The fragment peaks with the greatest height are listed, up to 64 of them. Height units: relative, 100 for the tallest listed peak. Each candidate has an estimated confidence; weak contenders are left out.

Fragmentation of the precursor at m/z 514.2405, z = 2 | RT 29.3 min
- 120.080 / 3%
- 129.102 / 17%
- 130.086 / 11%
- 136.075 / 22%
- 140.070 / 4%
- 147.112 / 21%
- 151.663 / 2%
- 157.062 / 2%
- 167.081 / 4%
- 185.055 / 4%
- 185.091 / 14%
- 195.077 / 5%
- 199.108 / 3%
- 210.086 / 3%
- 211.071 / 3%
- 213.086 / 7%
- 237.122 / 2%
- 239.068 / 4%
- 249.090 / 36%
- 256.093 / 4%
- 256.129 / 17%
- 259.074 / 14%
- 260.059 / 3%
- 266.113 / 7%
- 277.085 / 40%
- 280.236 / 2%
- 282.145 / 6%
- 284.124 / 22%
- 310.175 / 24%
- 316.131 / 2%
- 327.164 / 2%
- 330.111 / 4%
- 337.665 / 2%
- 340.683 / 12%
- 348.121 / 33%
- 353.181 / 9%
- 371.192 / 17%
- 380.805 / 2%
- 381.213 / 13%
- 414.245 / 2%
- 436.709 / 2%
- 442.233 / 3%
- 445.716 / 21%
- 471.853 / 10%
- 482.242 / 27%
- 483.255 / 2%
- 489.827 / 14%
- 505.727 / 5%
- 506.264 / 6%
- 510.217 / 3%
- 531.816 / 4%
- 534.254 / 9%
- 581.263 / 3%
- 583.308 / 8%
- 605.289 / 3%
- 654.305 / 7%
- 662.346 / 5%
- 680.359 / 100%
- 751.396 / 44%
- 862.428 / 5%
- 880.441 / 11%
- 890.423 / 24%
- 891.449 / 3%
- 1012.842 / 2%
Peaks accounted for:
- y6, 680.359
- y7, 751.396
- b2, 277.085
- a2, 249.090
- b3, 348.121
- p-CH4SO^2+, 482.242
- y2, 310.175
- immonium Y, 136.075
- b3-CH4SO, 284.124
- y1, 147.112
- internal APTT, 371.192
- y1-H2O, 129.102
- b2-H2O, 259.074
- y3, 381.213
- y6^2+, 340.683
- y8, 880.441
- y1-NH3, 130.086
- internal PTTAY, 534.254
- y5, 583.308
- b2-CH4SO, 213.086
- b7-CH4SO, 654.305
- y6-H2O, 662.346
- y8-H2O, 862.428
- p-NH3^2+, 505.727
- b3-H2O, 330.111
- internal PT, 199.108
Peptide matches: {"M[+15.9949]EAPTTAYK": "very strong, 99%"}
Mods: oxidation on M1
Calculated mass: 1026.4692 Da
Precursor mass error: -2.7 ppm
Matched intensity: 71%
Cleavages seen: 7 of 8
From protein: Hematopoietic lineage cell-specific protein (HCLS1, P14317)

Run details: The specimen is from Homo sapiens. The fragmentation method was HCD.